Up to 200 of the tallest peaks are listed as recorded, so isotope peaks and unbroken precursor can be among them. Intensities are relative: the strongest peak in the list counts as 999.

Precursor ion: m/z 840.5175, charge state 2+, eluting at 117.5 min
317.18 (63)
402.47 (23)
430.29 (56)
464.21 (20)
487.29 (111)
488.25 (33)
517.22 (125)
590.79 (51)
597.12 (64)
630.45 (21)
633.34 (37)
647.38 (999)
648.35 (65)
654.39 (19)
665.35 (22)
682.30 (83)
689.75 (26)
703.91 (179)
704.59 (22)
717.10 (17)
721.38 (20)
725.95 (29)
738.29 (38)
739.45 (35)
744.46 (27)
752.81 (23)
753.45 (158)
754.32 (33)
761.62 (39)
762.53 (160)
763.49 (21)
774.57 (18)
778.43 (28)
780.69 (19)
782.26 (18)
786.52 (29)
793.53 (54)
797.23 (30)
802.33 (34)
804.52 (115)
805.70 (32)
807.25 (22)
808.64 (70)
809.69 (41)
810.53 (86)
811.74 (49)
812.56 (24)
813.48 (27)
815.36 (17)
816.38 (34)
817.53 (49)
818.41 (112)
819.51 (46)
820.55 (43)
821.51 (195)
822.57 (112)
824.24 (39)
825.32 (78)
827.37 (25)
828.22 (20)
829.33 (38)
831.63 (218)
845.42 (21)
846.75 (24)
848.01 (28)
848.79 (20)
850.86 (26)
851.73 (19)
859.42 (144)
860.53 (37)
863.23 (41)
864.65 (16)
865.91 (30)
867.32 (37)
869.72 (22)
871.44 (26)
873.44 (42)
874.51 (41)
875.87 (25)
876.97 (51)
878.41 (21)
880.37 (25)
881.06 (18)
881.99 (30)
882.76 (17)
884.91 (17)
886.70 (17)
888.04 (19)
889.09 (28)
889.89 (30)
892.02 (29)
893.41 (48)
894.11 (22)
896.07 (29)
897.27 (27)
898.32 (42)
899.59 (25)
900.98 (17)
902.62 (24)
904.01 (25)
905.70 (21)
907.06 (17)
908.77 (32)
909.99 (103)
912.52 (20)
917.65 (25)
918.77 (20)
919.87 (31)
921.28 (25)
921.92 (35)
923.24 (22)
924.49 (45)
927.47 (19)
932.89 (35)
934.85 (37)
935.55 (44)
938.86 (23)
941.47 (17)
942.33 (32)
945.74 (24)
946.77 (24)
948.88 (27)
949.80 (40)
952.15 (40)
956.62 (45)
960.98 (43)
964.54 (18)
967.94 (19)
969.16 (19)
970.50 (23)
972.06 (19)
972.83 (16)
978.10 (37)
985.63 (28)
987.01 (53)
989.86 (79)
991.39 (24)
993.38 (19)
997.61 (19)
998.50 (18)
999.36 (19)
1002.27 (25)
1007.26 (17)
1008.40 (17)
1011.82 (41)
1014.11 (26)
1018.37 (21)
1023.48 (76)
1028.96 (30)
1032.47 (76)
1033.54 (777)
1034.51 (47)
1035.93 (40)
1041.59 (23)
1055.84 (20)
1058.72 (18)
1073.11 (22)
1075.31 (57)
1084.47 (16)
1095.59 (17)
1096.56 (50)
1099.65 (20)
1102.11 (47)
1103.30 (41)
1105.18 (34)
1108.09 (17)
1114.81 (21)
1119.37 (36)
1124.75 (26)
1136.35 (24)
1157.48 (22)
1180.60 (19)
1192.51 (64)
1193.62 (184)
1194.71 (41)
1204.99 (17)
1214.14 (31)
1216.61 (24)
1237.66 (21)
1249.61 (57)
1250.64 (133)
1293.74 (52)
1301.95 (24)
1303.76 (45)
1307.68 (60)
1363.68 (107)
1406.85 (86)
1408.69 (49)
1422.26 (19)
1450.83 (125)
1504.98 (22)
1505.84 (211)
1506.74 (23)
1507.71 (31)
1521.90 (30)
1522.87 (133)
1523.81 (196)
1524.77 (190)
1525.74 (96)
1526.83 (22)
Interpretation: [TMT6plex]-SFK[TMT6plex]PDFILVR
How sure: very high, 99%
Modifications: a TMT 6/10/11-plex tag on the N-terminus and a TMT 6/10/11-plex tag on K3; Explained intensity: 39%; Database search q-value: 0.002; Protein match: Synapsin-3 (SYN3, O14994); Taxon: Homo sapiens; Residues the ladder does not order: F6-I7
Peaks accounted for:
* 647.38 = y5
* 1033.54 = b5
* 831.63 = precursor-18^2+
* 1505.84 = b9
* 821.51 = b3
* 703.91 = b8^2+
* 762.53 = y6
* 753.45 = b9^2+
* 859.42 = y7
* 517.22 = b5^2+
* 804.52 = b3-17
* 822.57 = b3 isotope
* 1363.68 = y9
* 1406.85 = b8
* 682.30 = y9^2+
* 648.35 = y5 isotope
* 317.18 = b1
* 793.53 = a3
* 1293.74 = b7
* 1034.51 = b5 isotope
* 860.53 = y7 isotope
* 805.70 = b3-17 isotope
* 1506.74 = b9 isotope
* 763.49 = y6 isotope
* 464.21 = b2

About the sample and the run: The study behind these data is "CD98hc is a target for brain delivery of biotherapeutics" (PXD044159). The specimen is from Homo sapiens. The peptides result from digestion with trypsin. Spectra were acquired by CID fragmentation; the instrument was Orbitrap Fusion. The fragment scans are low resolution (about ±0.5 m/z).